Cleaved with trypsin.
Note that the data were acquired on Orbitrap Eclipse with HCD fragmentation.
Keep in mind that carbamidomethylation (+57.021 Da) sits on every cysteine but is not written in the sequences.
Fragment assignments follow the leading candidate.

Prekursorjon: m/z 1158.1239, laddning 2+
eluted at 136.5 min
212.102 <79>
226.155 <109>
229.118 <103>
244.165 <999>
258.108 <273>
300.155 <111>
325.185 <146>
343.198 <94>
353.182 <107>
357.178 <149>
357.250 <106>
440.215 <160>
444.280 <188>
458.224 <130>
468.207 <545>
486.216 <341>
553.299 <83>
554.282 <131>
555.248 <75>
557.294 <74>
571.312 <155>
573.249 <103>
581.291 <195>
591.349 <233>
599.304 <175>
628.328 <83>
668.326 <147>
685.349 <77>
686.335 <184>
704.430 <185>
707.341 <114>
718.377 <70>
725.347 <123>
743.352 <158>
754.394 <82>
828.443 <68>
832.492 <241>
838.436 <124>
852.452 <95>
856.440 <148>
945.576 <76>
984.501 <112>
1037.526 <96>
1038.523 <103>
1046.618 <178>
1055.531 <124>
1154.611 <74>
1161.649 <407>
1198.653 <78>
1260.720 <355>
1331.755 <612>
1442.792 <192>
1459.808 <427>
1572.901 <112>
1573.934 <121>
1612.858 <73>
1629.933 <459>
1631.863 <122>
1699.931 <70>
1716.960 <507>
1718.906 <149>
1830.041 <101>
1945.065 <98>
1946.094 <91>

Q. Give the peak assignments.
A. 226.155 [y2-H2O+]; 229.118 [int(LD)]; 244.165 [y2+]; 258.108 [b3+]; 300.155 [int(ALD)]; 325.185 [int(TIQ-H2O)]; 343.198 [int(TIQ)]; 353.182 [b4-H2O+]; 357.178 [int(GALD)]; 357.250 [y3+]; 444.280 [y4+]; 458.224 [a5+]; 468.207 [b5-H2O+]; 486.216 [b5+]; 571.312 [a6+]; 581.291 [b6-H2O+]; 591.349 [y5+]; 599.304 [b6+]; 668.326 [b7-H2O+]; 686.335 [b7+]; 704.430 [y6+]; 725.347 [b8-H2O+]; 743.352 [b8+]; 828.443 [a9+]; 832.492 [y7+]; 838.436 [b9-H2O+]; 856.440 [b9+]; 945.576 [y8+]; 984.501 [b10+]; 1037.526 [b11-H2O+]; 1038.523 [b11-NH3+]; 1046.618 [y9+]; 1055.531 [b11+]; 1154.611 [b12+]; 1161.649 [y10+]; 1260.720 [y11+]; 1331.755 [y12+]; 1442.792 [y13-NH3+]; 1459.808 [y13+]; 1572.901 [y14+]; 1629.933 [y15+]; 1699.931 [y16-NH3+]; 1716.960 [y16+]; 1830.041 [y17+]; 1945.065 [y18+]

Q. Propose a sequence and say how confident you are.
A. EGALDLSGLQAVDTIQLFSIPK
Chance of being right: 0.99

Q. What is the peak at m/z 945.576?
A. For m/z 945.576, the assignment is y8+: the last 8 residues (IQLFSIPK), charge 1+.

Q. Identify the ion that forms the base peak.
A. m/z 244.165 corresponds to y2+, i.e. the last 2 residues (PK), charge 1+.

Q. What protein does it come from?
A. Phosphoenolpyruvate carboxykinase [GTP], mitochondrial (A0A8C2QNK4), residues 606 to 627; number of other genes with the same peptide: 1.